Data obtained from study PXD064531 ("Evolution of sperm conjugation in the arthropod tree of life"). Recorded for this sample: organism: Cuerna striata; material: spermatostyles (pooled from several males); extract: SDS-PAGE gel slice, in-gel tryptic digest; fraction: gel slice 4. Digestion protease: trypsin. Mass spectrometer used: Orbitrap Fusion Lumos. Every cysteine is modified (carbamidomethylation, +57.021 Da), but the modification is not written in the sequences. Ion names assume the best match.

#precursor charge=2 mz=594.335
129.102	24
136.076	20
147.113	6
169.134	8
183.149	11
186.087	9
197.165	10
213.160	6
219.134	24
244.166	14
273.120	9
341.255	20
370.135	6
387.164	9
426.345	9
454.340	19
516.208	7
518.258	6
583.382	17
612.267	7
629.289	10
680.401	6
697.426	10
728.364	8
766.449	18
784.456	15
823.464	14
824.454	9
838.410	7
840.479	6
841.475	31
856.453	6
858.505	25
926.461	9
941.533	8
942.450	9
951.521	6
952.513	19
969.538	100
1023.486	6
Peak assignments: 219.134 y2; 341.255 b3; 454.340 b4; 583.382 b5; 697.426 b6; 784.456 b7; 841.475 b8; 969.538 b9; 680.401 b6-NH3; 766.449 b7-H2O; 823.464 b8-H2O; 824.454 b8-NH3; 951.521 b9-H2O; 952.513 b9-NH3; 426.345 a4; 186.087 internal GQ; 213.160 internal IV; 273.120 internal SGQ; 387.164 internal NSGQ
Putative peptide: KIVIENSGQLS, 0.99
Modified residues: none | Cleavages seen: 7 of 10 | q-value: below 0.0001 | Protein match: Peptidyl-prolyl cis-trans isomerase (g.10035, A0A1B6G2X9)